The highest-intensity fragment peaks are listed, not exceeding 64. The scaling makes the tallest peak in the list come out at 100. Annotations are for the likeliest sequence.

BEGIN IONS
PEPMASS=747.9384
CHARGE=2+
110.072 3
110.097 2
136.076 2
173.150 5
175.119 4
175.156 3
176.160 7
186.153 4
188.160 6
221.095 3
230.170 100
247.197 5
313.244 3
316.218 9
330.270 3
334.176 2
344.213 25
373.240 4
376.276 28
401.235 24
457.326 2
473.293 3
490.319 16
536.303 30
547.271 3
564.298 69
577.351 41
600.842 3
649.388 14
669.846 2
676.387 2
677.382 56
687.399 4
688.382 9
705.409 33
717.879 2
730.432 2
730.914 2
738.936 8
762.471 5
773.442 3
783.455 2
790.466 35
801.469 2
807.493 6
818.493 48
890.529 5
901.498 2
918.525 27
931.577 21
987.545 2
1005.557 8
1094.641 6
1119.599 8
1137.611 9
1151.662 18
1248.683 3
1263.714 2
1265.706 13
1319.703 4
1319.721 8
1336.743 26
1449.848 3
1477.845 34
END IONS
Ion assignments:
136.076: immonium Y
230.170: intact tag
316.218: a1
334.176: internal GYI
344.213: b1
373.240: a2
376.276: y1
401.235: b2
473.293: y2-NH3
490.319: y2
536.303: a3
547.271: b3-NH3
564.298: b3
577.351: y3
649.388: a4
677.382: b4
687.399: y4-H2O
688.382: y4-NH3
705.409: y4
738.936: precursor-H2O++
762.471: a5
773.442: b5-NH3
790.466: b5
801.469: y5-NH3
818.493: y5
890.529: a6
901.498: b6-NH3
918.525: b6
931.577: y6
987.545: b7-H2O
1005.557: b7
1094.641: y7
1119.599: b8
1151.662: y8
Possible identities:
#1 [+229.1629]-NGYILQSNK[+229.1629] - 0.99
Molecular formula: C61[13C]8H113N15[15N]2O19
Theoretical neutral mass: 1493.8608 Da
Error: +1.0 ppm
Share of listed intensity explained: 80%
Precursor neutral mass: 1493.862 Da
Order not shown by the fragments: none

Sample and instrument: Sample organism: Staphylococcus aureus. Experimental condition: tmt mix: ticagrelor doses and temperatures (2D thermal proteome profiling). Proteins were cut into peptides with trypsin. Note that the instrument was Q Exactive.